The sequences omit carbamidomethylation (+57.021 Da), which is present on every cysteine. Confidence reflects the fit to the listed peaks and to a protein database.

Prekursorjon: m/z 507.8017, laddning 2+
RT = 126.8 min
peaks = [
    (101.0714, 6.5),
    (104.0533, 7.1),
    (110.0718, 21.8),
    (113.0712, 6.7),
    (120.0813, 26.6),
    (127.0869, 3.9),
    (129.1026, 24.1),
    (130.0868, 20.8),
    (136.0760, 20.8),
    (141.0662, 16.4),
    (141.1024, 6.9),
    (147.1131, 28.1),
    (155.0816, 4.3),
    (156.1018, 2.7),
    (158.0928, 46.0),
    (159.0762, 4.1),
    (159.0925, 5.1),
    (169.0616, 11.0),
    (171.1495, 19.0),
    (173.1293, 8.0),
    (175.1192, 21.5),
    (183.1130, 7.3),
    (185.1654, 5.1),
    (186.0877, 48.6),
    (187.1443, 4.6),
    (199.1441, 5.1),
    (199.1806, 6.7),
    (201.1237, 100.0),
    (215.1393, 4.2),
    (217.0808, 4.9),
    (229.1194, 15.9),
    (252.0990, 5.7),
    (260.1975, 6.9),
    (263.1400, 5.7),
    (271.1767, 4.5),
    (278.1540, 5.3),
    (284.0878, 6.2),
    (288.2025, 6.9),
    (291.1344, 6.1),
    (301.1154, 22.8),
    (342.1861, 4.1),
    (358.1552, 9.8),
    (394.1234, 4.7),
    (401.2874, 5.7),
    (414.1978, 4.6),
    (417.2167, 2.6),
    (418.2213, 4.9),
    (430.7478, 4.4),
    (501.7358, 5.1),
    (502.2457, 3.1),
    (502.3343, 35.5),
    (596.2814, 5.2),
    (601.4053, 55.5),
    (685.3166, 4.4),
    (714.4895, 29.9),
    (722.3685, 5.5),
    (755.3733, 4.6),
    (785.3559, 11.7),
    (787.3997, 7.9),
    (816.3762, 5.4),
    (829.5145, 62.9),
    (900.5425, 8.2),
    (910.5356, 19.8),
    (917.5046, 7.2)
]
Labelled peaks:
175.1192 y1+ +R
288.2025 y2+ +L
401.2874 y3+ +L
502.3343 y4+ +T
601.4053 y5+ +V
714.4895 y6+ +I
829.5145 y7+ +D
900.5425 y8+ +A
186.0877 b2+ +NA
301.1154 b3+ +D
414.1978 b4+ +I
271.1767 y2-NH3+
169.0616 b2-NH3+
284.0878 b3-NH3+
158.0928 a2+
173.1293 internal VT-CO
183.1130 internal VT-H2O
187.1443 internal TL-CO
201.1237 internal VT
215.1393 internal TL
229.1194 internal DI
Leading candidate: NADIVTLLR (almost certain, 99%)
Elemental formula: C44H79N13O14; Explained intensity: 57%; Backbone bonds with an ion: 8 of 8; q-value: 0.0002; Termini: one end was not made by the enzyme; Order not shown by the fragments: none

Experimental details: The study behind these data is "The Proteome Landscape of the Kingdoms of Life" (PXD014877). Sample conditions: organism: Gallus gallus; fraction: high-pH fraction 7. The proteins underwent trypsin digestion. Setup: Q Exactive, HCD.